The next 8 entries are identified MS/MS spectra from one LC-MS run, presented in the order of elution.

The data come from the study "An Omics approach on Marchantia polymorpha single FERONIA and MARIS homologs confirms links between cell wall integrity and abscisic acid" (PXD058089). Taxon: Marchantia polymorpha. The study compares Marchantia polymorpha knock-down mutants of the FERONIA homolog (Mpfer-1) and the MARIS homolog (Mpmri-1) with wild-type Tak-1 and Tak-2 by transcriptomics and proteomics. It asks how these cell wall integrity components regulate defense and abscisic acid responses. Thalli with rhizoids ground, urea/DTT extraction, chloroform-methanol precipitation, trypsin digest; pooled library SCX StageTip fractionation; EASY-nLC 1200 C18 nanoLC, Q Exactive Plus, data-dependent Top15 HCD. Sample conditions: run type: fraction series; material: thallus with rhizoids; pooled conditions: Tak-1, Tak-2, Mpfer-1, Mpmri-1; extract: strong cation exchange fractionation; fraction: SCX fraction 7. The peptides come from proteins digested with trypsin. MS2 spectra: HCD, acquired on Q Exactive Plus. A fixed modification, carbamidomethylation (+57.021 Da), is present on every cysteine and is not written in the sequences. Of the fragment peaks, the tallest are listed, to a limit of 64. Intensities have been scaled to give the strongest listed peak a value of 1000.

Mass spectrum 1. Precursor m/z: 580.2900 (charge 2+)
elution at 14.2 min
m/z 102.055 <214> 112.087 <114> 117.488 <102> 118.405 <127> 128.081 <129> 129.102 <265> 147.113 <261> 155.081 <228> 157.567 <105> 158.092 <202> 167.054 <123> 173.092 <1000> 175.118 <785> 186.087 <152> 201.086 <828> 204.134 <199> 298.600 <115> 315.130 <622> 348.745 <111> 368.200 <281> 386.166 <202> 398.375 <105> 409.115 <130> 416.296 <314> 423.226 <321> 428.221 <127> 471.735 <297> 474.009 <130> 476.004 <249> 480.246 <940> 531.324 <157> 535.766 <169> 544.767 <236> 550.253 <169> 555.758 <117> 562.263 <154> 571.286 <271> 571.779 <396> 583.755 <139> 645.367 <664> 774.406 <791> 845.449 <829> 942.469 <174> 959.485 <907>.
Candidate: AENAENDLKR [99%]
Matched peaks:
102.055 → immonium E
112.087 → immonium R-17
158.092 → y1-17
173.092 → a2
175.118 → y1
186.087 → int. NA
201.086 → b2
315.130 → b3
386.166 → b4
416.296 → y3
423.226 → y7^2
471.735 → y8-17^2
480.246 → y8^2
531.324 → y4
535.766 → y9-18^2
544.767 → y9^2
571.286 → prec-18^2
571.779 → prec-17^2
645.367 → y5
774.406 → y6
845.449 → y7
942.469 → y8-17
959.485 → y8

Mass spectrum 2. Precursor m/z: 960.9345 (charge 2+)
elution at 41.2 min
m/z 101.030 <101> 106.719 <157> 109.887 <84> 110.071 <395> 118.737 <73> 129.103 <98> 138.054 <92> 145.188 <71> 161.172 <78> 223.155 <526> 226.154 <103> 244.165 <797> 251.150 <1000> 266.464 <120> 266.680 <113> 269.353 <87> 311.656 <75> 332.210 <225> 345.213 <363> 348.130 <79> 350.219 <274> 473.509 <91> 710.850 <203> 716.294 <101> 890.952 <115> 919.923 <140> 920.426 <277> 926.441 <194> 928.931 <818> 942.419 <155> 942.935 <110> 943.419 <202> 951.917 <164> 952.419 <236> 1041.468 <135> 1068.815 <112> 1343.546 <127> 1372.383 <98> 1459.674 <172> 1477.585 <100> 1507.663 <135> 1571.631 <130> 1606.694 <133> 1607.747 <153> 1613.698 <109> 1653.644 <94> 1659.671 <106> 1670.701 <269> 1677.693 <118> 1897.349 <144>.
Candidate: HLVNNGNEYCM(ox)EVTPK [90%]
Matched peaks:
110.071 → immonium H
129.103 → y1-18
223.155 → a2
226.154 → y2-18
244.165 → y2
251.150 → b2
332.210 → b3-18
345.213 → y3
350.219 → b3
928.931 → prec-64^2
951.917 → prec-18^2
952.419 → prec-17^2
1041.468 → b9
1343.546 → y11
1477.585 → b12
1571.631 → y13
1613.698 → b14-64
1659.671 → b14-18
1670.701 → y14
1677.693 → b14

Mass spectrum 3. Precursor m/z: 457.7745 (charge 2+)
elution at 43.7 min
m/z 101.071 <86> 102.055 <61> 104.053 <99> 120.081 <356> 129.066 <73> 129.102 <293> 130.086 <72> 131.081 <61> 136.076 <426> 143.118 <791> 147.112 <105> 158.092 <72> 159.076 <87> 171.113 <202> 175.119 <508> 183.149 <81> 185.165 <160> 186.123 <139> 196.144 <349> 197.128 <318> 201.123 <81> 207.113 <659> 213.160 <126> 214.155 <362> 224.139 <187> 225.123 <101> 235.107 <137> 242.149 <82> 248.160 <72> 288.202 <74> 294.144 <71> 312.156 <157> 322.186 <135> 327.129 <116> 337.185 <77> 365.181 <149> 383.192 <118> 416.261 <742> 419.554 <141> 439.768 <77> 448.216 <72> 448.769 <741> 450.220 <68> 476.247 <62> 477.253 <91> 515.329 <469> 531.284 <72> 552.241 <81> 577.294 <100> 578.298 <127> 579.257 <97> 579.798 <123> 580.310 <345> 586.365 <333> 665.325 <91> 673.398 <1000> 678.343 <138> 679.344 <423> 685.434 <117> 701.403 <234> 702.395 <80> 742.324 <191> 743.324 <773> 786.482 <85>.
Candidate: QLSAVGAIR [99%]
Matched peaks:
101.071 → a1
158.092 → y1-17
175.119 → y1
214.155 → a2
224.139 → b2-18
225.123 → b2-17
242.149 → b2
288.202 → y2
312.156 → b3-17
383.192 → b4-17
416.261 → y4
448.769 → prec-18^2
515.329 → y5
586.365 → y6
673.398 → y7
786.482 → y8

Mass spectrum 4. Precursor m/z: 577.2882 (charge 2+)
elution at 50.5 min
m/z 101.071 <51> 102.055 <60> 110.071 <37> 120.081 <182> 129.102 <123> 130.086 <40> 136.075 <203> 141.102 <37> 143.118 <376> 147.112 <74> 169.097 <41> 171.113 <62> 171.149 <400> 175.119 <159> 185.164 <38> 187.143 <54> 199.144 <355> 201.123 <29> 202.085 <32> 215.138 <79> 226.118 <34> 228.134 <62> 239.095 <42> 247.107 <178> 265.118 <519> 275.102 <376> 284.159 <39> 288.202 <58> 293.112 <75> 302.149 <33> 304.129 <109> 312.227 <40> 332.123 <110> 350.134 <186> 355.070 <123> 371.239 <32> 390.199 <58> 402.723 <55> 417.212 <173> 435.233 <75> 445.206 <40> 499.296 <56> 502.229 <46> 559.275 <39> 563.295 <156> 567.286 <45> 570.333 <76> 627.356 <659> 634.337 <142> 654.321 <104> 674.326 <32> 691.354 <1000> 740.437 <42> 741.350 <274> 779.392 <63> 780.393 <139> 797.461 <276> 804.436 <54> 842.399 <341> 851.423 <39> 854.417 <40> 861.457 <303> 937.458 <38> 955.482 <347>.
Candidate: EYGIGAQM(ox)LR [99%]
Matched peaks:
101.071 → immonium Q
102.055 → a1
136.075 → immonium Y
175.119 → y1
228.134 → int. GIG
265.118 → a2
275.102 → b2-18
288.202 → y2
293.112 → b2
332.123 → b3-18
350.134 → b3
371.239 → y3-64
402.723 → y7^2
435.233 → y3
445.206 → b4-18
499.296 → y4-64
502.229 → b5-18
563.295 → y4
570.333 → y5-64
627.356 → y6-64
634.337 → y5
674.326 → y6-17
691.354 → y6
740.437 → y7-64
797.461 → y8-64
804.436 → y7
861.457 → y8
Probable second peptide in the scan: VVLTSSSSAFR (2+, m/z 577.31): b2 199.144, b3 312.227, y5 567.286, y6 654.321, y7 741.350, y8 842.399, y9 955.482

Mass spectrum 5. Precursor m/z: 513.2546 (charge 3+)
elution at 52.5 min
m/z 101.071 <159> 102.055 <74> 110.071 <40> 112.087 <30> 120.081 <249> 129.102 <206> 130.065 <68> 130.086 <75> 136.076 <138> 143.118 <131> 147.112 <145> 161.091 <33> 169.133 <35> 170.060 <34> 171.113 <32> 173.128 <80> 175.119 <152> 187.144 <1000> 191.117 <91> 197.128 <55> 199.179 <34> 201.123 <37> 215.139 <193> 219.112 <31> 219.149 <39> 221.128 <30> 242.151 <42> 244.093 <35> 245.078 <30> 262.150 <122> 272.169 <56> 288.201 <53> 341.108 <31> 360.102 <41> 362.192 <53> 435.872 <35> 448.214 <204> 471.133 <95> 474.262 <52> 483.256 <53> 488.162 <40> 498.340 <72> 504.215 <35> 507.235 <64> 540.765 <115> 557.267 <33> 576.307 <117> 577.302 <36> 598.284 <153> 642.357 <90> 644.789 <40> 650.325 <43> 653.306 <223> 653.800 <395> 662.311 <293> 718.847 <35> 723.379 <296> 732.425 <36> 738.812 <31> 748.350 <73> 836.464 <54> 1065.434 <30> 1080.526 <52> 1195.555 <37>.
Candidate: TLQDDEIFKGESR [99%]
Matched peaks:
101.071 → immonium Q
102.055 → immonium E
112.087 → immonium R-17
120.081 → immonium F
175.119 → y1
187.144 → a2
197.128 → b2-18
215.139 → b2
242.151 → int. LQ
244.093 → int. QD
245.078 → int. DE
262.150 → y2
360.102 → int. DDE
362.192 → y6^2
448.214 → y4
483.256 → y8^2
488.162 → int. QDDE
540.765 → y9^2
576.307 → y5
598.284 → y10^2
653.306 → y11-18^2
653.800 → y11-17^2
662.311 → y11^2
718.847 → y12^2
723.379 → y6
836.464 → y7
1080.526 → y9
1195.555 → y10

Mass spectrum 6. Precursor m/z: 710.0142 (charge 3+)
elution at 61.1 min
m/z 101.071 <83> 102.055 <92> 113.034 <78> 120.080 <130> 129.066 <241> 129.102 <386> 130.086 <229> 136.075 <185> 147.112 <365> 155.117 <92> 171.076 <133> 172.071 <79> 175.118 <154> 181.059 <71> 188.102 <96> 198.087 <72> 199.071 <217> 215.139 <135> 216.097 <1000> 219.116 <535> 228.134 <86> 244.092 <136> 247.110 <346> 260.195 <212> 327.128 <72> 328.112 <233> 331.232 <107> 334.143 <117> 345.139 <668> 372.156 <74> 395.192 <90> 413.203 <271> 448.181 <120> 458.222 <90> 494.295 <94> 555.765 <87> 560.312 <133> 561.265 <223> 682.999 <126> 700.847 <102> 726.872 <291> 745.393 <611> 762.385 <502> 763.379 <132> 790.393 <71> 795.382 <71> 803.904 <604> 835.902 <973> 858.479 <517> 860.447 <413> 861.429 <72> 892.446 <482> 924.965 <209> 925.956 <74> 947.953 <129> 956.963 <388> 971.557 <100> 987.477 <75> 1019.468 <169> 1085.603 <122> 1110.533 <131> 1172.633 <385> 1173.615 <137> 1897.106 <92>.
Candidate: TNEIM(ox)ATQISERDEYALK [99%]
Matched peaks:
101.071 → immonium Q
102.055 → immonium E
129.102 → y1-18
130.086 → y1-17
136.075 → immonium Y
147.112 → y1
188.102 → a2
198.087 → b2-18
199.071 → b2-17
216.097 → b2
244.092 → int. NE
260.195 → y2
327.128 → b3-18
328.112 → b3-17
331.232 → y3
345.139 → b3
458.222 → b4
494.295 → y4
555.765 → y9^2
726.872 → y12^2
762.385 → y13^2
803.904 → y14-64^2
835.902 → y14^2
860.447 → y15-64^2
892.446 → y15^2
924.965 → y16-64^2
947.953 → y16-18^2
956.963 → y16^2
1110.533 → y9
Probable second peptide in the scan: M(ox)VSNILGQGSQLR (2+, m/z 709.87): y1 175.118, b2 247.110, b3 334.143, b4 448.181, y5 560.312, b5 561.265, y7 745.393, y8 858.479, y9 971.557, y10 1085.603, y11 1172.633

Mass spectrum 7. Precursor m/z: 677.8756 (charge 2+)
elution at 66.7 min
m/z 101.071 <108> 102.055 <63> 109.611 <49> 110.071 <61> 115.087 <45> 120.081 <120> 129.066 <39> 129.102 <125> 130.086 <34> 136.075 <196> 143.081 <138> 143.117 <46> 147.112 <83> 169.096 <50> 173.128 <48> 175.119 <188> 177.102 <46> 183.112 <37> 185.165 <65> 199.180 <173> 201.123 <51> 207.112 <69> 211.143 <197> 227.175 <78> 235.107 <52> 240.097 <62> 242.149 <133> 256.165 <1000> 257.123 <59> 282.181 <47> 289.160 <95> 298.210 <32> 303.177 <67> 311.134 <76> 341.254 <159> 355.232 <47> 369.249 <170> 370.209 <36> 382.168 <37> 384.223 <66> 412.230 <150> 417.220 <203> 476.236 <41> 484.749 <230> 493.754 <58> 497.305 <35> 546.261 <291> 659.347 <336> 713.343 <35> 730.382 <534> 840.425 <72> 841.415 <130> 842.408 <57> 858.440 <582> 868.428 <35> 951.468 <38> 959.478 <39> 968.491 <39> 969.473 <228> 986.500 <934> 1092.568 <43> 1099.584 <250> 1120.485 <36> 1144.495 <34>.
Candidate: AALIQQALEQNR [99%]
Matched peaks:
101.071 → immonium Q
102.055 → immonium E
115.087 → a2
143.081 → b2
175.119 → y1
199.180 → int. LI-28
227.175 → int. LI
242.149 → int. IQ
256.165 → b3
257.123 → int. QQ
289.160 → y2
298.210 → int. ALI
341.254 → a4
355.232 → int. LIQ
369.249 → b4
370.209 → int. IQQ
417.220 → y3
484.749 → y8-18^2
493.754 → y8^2
497.305 → b5
546.261 → y4
659.347 → y5
730.382 → y6
840.425 → y7-18
841.415 → y7-17
858.440 → y7
968.491 → y8-18
969.473 → y8-17
986.500 → y8
1099.584 → y9

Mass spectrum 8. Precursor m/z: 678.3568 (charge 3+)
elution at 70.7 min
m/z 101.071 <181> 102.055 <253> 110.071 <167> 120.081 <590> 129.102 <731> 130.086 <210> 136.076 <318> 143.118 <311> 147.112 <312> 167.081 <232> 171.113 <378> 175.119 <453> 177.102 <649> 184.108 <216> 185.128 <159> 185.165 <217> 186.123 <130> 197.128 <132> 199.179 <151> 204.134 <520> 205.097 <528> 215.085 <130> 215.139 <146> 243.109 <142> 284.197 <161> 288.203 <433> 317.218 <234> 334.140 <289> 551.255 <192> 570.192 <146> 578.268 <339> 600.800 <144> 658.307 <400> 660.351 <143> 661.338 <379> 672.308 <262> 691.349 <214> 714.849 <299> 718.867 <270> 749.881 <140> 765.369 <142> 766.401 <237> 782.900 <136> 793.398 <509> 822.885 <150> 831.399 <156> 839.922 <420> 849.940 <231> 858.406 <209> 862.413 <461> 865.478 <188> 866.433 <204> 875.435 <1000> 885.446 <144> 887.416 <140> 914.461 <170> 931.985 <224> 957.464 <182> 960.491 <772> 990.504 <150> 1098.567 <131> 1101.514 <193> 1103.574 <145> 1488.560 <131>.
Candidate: LGIANQTTMLKGETEEIGK [99%]
Matched peaks:
101.071 → immonium Q
102.055 → immonium E
129.102 → y1-18
130.086 → y1-17
143.118 → a2
147.112 → y1
171.113 → b2
186.123 → y2-18
204.134 → y2
284.197 → b3
317.218 → y3
334.140 → int. TTM
718.867 → y13^2
782.900 → y14^2
831.399 → y15-17^2
839.922 → y15^2
862.413 → y8
866.433 → y16-18^2
875.435 → y16^2
931.985 → y17^2
960.491 → y18^2
990.504 → y9